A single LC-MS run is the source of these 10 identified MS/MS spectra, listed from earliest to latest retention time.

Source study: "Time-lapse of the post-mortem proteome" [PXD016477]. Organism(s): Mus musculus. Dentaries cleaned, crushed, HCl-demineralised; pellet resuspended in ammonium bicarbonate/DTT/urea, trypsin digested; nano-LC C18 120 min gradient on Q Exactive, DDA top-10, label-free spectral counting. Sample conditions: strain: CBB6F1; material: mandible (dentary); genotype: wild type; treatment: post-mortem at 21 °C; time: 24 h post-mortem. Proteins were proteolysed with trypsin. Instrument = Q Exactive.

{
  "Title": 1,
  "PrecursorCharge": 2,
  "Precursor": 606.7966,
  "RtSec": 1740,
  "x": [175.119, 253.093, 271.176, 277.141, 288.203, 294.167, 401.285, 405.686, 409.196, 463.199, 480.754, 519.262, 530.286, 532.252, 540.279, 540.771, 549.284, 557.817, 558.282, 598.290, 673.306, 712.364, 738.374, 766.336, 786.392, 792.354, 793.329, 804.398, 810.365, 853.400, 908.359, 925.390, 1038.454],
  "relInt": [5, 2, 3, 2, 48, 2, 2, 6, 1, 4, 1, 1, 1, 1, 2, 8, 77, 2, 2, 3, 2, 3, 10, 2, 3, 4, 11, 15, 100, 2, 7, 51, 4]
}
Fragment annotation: 175.119 is y1, 288.203 is y2, 804.398 is y6, 480.754 is y7(2+), 549.284 is y8(2+), 253.093 is b2, 409.196 is b3, 673.306 is b5, 810.365 is b6, 405.686 is b6(2+), 925.390 is b7, 463.199 is b7(2+), 271.176 is y2-17, 786.392 is y6-18, 540.771 is y8-17(2+), 792.354 is b6-18, 908.359 is b7-17, 598.290 is precursor-17(2+), 294.167 is int HR, 558.282 is int HRTY
Likeliest peptide: DHRTYHDLR
Probability correct: 99%
Molecular formula: C51H77N19O16; Intensity explained: 89%; Bond coverage: 7 of 8; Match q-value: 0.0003

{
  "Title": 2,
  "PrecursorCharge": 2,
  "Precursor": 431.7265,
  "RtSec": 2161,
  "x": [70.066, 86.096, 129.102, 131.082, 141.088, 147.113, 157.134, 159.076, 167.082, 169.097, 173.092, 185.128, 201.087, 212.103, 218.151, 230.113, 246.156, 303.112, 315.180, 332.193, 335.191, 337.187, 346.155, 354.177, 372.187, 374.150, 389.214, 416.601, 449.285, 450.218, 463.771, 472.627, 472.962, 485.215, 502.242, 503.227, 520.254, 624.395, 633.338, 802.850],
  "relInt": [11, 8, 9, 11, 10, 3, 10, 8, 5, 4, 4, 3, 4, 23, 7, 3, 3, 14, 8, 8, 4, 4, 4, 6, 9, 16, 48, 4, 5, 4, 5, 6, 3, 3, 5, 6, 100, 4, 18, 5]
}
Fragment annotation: 147.113 is y1, 218.151 is y2, 332.193 is y3, 389.214 is y4, 520.254 is y5, 633.338 is y6, 159.076 is b2, 230.113 is b3, 129.102 is y1-18, 372.187 is y4-17, 503.227 is y5-17, 212.103 is b3-18, 131.082 is a2, 157.134 is int AI-28, 185.128 is int AI, 303.112 is int MGN, 374.150 is int MGNA, 86.096 is imm L/I
Likeliest peptide: ASAIMGNAK
Probability correct: 99%
Molecular formula: C35H63N11O12S; Intensity explained: 73%; Bond coverage: 7 of 8; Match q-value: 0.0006

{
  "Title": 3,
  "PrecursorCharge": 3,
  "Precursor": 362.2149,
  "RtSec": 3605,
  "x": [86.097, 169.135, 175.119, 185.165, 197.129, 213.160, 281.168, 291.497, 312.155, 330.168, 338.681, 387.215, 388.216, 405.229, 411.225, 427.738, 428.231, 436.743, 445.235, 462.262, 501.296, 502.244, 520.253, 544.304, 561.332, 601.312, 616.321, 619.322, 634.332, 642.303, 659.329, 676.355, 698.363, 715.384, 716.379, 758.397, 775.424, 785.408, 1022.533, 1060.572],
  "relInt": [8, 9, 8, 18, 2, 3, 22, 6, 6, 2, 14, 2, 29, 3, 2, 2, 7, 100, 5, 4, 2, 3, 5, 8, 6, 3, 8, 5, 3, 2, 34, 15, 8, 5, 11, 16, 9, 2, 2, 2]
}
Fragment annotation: 175.119 is y1, 462.262 is y3, 561.332 is y4, 281.168 is y4(2+), 676.355 is y5, 338.681 is y5(2+), 775.424 is y6, 388.216 is y6(2+), 436.743 is y7(2+), 291.497 is y7(3+), 213.160 is b2, 445.235 is y3-17, 544.304 is y4-17, 659.329 is y5-17, 330.168 is y5-17(2+), 758.397 is y6-17, 427.738 is y7-18(2+), 428.231 is y7-17(2+), 185.165 is a2, 169.135 is int PV-28, 197.129 is int PV, 312.155 is int PVD, 387.215 is int VMR, 411.225 is int PVDV, 502.244 is int DVMR, 698.363 is int PVDVMR, 86.097 is imm L/I
Likeliest peptide: VIPVDVMRR
Probability correct: 99%
Molecular formula: C47H85N15O12S; Intensity explained: 87%; Bond coverage: 6 of 8; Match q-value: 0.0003

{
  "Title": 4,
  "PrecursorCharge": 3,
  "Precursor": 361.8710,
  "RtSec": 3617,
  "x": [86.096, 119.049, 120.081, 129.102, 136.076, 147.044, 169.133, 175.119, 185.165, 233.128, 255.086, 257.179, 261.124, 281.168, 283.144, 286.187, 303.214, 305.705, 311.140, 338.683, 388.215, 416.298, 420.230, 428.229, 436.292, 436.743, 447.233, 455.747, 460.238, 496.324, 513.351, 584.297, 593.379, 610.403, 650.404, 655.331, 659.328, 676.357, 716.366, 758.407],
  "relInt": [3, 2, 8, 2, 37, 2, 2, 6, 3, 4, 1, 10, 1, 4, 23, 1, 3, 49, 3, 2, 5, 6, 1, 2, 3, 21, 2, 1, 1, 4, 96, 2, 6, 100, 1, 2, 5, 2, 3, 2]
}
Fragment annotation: 175.119 is y1, 303.214 is y2, 416.298 is y3, 513.351 is y4, 257.179 is y4(2+), 610.403 is y5, 305.705 is y5(2+), 311.140 is b2, 286.187 is y2-17, 496.324 is y4-17, 593.379 is y5-17, 283.144 is a2, 233.128 is int YP-28, 261.124 is int YP, 436.292 is int PPLK, 86.096 is imm L/I, 120.081 is imm F, 136.076 is imm Y
Likeliest peptide: YFYPPLKR
Probability correct: 99%
Molecular formula: C55H78N12O11; Intensity explained: 84%; Bond coverage: 6 of 7; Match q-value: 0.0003

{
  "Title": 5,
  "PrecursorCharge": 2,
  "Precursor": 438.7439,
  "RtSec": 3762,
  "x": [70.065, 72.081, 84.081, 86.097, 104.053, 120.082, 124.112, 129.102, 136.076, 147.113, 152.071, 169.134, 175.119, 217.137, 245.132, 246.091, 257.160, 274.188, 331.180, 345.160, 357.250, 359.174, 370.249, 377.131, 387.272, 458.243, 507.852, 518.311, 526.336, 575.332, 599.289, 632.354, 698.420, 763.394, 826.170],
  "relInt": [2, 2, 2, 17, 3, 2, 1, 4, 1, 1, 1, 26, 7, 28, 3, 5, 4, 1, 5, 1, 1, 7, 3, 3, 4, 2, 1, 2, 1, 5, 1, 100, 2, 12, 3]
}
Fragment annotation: 175.119 is y1, 274.188 is y2, 387.272 is y3, 518.311 is y4, 575.332 is y5, 632.354 is y6, 763.394 is y7, 245.132 is b2, 359.174 is b4, 257.160 is y2-17, 370.249 is y3-17, 217.137 is a2, 331.180 is a4, 246.091 is int MGG, 377.131 is int MGGM, 72.081 is imm V, 86.097 is imm L/I, 104.053 is imm M
Likeliest peptide: IMGGMIVR
Probability correct: 99%
Molecular formula: C37H69N11O9S2; Intensity explained: 80%; Bond coverage: 7 of 7; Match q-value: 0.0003

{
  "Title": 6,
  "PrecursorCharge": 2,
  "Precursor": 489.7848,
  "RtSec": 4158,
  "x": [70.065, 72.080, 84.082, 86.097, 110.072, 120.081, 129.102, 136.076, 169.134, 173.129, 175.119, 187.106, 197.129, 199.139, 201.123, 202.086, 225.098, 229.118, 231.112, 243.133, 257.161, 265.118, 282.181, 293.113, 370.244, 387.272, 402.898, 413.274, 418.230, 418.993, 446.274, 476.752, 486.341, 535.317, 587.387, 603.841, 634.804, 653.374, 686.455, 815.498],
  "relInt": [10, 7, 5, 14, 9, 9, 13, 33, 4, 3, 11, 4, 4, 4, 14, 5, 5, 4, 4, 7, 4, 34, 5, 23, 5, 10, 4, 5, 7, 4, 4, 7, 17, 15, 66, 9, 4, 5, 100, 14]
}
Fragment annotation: 175.119 is y1, 387.272 is y3, 486.341 is y4, 587.387 is y5, 686.455 is y6, 815.498 is y7, 293.113 is b2, 257.161 is y2-17, 370.244 is y3-17, 265.118 is a2, 173.129 is int VT-28, 201.123 is int VT, 229.118 is int EV, 413.274 is int VTVL, 72.080 is imm V, 86.097 is imm L/I, 136.076 is imm Y
Likeliest peptide: YEVTVLVR
Probability correct: 99%
Molecular formula: C45H75N11O13; Intensity explained: 71%; Bond coverage: 6 of 7; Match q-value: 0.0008

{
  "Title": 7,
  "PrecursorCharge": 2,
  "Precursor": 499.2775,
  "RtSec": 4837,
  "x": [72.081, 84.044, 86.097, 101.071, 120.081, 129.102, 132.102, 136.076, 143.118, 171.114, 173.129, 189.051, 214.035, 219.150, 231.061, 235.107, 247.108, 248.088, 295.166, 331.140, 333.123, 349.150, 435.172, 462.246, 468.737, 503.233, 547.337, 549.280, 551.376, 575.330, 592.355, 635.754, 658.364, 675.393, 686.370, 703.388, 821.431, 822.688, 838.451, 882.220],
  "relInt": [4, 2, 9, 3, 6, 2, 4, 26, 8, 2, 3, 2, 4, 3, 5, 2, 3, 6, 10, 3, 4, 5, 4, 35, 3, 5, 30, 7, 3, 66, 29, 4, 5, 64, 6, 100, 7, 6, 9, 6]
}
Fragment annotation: 132.102 is y1, 295.166 is y2, 462.246 is b4, 575.330 is b5, 703.388 is b6, 547.337 is a5, 675.393 is a6, 143.118 is int GL-28, 171.114 is int GL, 84.044 is imm Q-17, 86.097 is imm L/I, 101.071 is imm Q, 120.081 is imm F, 136.076 is imm Y
Likeliest peptide: RFTGLQYL
Probability correct: 90%
Molecular formula: C47H72N12O12; Intensity explained: 72%; Bond coverage: 4 of 7; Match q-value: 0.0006

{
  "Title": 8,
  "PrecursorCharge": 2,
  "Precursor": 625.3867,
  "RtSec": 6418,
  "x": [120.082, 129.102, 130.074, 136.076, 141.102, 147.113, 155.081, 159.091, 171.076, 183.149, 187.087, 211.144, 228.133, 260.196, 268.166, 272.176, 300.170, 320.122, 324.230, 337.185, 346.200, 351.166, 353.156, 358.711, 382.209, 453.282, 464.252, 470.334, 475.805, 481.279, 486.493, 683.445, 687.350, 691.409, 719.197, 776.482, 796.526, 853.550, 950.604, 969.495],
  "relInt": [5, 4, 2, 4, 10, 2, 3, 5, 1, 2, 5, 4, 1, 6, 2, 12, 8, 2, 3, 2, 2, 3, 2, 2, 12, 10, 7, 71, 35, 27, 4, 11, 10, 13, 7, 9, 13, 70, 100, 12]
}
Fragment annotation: 147.113 is y1, 260.196 is y2, 470.334 is y4, 683.445 is y6, 796.526 is y7, 853.550 is y8, 950.604 is y9, 475.805 is y9(2+), 300.170 is b2, 129.102 is y1-18, 272.176 is a2, 155.081 is int PG, 183.149 is int PL-28, 211.144 is int PL, 228.133 is int LN, 268.166 is int PGL, 324.230 is int PLI, 382.209 is int PGLN, 481.279 is int PGLNV, 159.091 is imm W
Likeliest peptide: LWPGLNVPLIK
Probability correct: 99%
Molecular formula: C62H100N14O13; Intensity explained: 78%; Bond coverage: 7 of 10; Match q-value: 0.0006

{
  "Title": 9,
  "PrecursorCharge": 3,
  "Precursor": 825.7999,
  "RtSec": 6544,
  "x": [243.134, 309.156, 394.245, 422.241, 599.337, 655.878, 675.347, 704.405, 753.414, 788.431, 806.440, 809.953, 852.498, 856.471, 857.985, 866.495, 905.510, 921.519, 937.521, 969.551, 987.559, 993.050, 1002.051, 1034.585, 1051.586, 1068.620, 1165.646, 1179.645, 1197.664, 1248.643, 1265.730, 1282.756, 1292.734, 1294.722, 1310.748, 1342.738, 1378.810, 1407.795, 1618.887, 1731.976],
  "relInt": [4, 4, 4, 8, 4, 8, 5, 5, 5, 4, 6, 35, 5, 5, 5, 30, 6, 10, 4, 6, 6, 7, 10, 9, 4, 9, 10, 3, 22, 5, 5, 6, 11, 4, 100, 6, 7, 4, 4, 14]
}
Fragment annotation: 1165.646 is y11, 856.471 is b7, 969.551 is b8, 1068.620 is b9, 1197.664 is b10, 599.337 is b10(2+), 1310.748 is b11, 655.878 is b11(2+), 1407.795 is b12, 704.405 is b12(2+), 1618.887 is b14, 809.953 is b14(2+), 1731.976 is b15, 866.495 is b15(2+), 1002.051 is b18(2+), 243.134 is y2-18, 1034.585 is y19-18(2+), 1051.586 is b9-17, 1179.645 is b10-18, 1292.734 is b11-18, 857.985 is b15-17(2+), 993.050 is b18-18(2+), 1282.756 is a11, 309.156 is int PPN, 422.241 is int IPPN
Likeliest peptide: LYISKNHLVEIPPNLPSSLVEL
Probability correct: 90%
Molecular formula: C115H187N27O33; Intensity explained: 81%; Bond coverage: 9 of 21; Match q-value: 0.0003

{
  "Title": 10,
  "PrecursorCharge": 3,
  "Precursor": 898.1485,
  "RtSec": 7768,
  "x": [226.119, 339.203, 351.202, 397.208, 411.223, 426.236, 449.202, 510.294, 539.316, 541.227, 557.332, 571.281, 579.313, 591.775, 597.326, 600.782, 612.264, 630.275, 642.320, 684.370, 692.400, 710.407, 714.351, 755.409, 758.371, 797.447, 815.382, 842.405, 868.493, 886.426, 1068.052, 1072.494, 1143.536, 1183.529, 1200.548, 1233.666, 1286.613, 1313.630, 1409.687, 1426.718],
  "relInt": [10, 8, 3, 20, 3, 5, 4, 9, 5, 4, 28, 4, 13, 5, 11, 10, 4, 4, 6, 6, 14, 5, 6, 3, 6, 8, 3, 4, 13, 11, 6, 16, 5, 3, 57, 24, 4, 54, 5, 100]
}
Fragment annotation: 557.332 is y5, 630.275 is b7, 758.371 is b8, 815.382 is b9, 886.426 is b10, 1072.494 is b12, 1143.536 is b13, 1200.548 is b14, 600.782 is b14(2+), 1313.630 is b15, 1426.718 is b16, 539.316 is y5-18, 541.227 is b6-18, 612.264 is b7-18, 1183.529 is b14-17, 591.775 is b14-18(2+), 1409.687 is b16-17, 226.119 is int PQ, 339.203 is int IPQ, 397.208 is int PALD, 426.236 is int SIPQ, 510.294 is int PALDL, 597.326 is int PALDLS
Likeliest peptide: AGTEAEAKGAGEAGLLPALDLSIPQLSL
Probability correct: 90%
Molecular formula: C118H198N30O41; Intensity explained: 75%; Bond coverage: 10 of 27; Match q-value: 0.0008